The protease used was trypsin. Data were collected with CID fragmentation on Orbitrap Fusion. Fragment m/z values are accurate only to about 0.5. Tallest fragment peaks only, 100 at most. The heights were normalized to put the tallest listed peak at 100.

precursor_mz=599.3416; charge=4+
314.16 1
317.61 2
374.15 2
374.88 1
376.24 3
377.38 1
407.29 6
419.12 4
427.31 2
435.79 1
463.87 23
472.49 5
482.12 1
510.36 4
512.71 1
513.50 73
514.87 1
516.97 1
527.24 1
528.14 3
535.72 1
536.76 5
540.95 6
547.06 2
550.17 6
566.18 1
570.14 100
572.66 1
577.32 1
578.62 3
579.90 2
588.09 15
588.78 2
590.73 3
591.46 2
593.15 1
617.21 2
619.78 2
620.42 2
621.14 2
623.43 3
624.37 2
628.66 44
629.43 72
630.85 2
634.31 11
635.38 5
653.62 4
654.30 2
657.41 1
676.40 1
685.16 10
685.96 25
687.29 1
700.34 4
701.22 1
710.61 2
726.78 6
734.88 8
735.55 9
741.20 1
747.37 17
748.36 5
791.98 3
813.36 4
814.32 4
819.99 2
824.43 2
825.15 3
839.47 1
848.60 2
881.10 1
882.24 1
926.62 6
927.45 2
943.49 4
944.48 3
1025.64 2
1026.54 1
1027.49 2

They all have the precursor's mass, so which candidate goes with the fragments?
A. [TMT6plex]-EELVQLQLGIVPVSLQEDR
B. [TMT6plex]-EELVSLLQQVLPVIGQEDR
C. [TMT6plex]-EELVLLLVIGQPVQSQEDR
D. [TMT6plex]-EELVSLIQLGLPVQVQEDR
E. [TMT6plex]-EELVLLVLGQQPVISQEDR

Result: E, [TMT6plex]-EELVLLVLGQQPVISQEDR.

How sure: almost certain
What each peak is: 419.12 is y3, 634.31 is y5, 317.61 is y5++, 747.37 is y6, 374.15 is y6++, 943.49 is y8, 628.66 is y11++, 685.16 is y12++, 734.88 is y13++, 700.34 is b4, 926.62 is b6, 463.87 is b6++, 513.50 is b7++, 570.14 is b8++, 635.38 is y5 M+1, 701.22 is b4 M+1, 748.36 is y6 M+1, 927.45 is b6 M+1, 944.48 is y8 M+1